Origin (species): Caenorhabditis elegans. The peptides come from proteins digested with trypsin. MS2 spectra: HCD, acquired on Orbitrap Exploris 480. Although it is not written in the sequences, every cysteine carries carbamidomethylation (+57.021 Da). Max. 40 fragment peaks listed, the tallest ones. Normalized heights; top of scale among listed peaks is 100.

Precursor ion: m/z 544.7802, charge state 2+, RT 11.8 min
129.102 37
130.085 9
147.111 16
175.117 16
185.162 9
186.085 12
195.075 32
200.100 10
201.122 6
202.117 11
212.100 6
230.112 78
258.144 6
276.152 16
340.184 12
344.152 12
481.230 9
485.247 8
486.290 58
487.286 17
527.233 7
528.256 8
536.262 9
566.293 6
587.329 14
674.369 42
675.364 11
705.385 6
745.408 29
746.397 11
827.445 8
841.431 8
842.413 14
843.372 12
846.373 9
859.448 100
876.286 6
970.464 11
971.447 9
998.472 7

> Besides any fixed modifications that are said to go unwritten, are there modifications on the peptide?
No, none.

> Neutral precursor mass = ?
Taking the proton mass 1.00728 off the m/z and then multiplying by 2 gives 1087.546 Da.

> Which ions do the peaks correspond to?
y1 +K (147.111), y2 +E (276.152), y4 +PI (486.290), y5 +T (587.329), y6 +S (674.369), y7 +A (745.408), y8 +N (859.448), b2 +TQ (230.112), b3 +N (344.152), y1-H2O (129.102), y1-NH3 (130.085), y2-H2O (258.144), y8-H2O (841.431), y8-NH3 (842.413), y9-NH3 (970.464), y9-H2O^2 (485.247), b2-H2O (212.100), a2 (202.117), prec-NH3^2 (536.262), internal NA (186.085), internal PIE (340.184)

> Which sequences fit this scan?
1. TQNASTPIEK (confidence 0.99)

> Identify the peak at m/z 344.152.
At m/z 344.152 the ion is b3, which denotes the first 3 residues (TQN), charge 1+.

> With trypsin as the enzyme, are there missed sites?
Zero.

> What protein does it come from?
non-specific serine/threonine protein kinase (hasp-1, G5EE25), residues 287 to 296.

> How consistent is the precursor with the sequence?
theoretical_mz=544.7828; error=-4.7 ppm.